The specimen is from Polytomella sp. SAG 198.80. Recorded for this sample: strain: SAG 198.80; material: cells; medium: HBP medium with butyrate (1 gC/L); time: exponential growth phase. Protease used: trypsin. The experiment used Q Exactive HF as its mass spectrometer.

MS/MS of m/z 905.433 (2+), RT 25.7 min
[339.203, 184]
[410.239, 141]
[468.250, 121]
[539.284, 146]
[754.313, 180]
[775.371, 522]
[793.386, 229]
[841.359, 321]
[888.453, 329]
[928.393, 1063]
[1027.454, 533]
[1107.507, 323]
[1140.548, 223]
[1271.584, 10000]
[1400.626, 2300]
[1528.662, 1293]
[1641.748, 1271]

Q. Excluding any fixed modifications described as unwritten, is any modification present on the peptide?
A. Yes, the peptide carries carbamidomethylation on C14.

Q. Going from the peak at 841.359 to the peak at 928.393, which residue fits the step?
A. A gap of 87.034 fits serine (S), residue mass 87.032.

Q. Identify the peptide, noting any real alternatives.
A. APLQEPFVSSQQYC(+57.02)R (high)

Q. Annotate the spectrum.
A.
internal PLQ 339.203
b4 410.239
b5 539.284
y6 841.359
y7 928.393
y8 1027.454
y10 1271.584
y11 1400.626
y13 1641.748

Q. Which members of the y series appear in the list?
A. y6, y7, y8, y10, y11 and y13.

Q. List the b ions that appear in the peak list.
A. b4 and b5.